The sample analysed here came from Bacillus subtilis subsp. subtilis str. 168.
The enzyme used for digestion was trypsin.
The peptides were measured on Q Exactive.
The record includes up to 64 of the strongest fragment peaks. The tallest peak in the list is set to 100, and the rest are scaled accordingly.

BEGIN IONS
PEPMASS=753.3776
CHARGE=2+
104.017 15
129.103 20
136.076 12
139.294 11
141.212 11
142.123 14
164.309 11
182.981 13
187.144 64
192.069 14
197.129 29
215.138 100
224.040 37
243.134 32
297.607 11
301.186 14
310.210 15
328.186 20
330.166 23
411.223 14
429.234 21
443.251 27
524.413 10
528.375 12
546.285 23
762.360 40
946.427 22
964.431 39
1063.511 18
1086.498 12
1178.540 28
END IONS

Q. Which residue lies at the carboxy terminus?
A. K, lysine.

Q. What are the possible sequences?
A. LTLDVW[+15.9949]TDGSTGPK
Confidence: 0.90

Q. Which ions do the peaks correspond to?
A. 301.186 -> y(3); 546.285 -> y(6); 762.360 -> y(8); 964.431 -> y(9); 1063.511 -> y(10); 1178.540 -> y(11); 215.138 -> b(2); 443.251 -> b(4); 129.103 -> y(1)-18; 946.427 -> y(9)-18; 197.129 -> b(2)-18; 310.210 -> b(3)-18; 1086.498 -> b(10)-18; 187.144 -> a(2); 328.186 -> int. LDV; 330.166 -> int. TLD; 429.234 -> int. TLDV

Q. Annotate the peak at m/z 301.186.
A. It is y(3) at m/z 301.186: the last 3 residues (GPK), charge 1+.

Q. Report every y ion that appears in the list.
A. y3, y6, y8, y9, y10 and y11.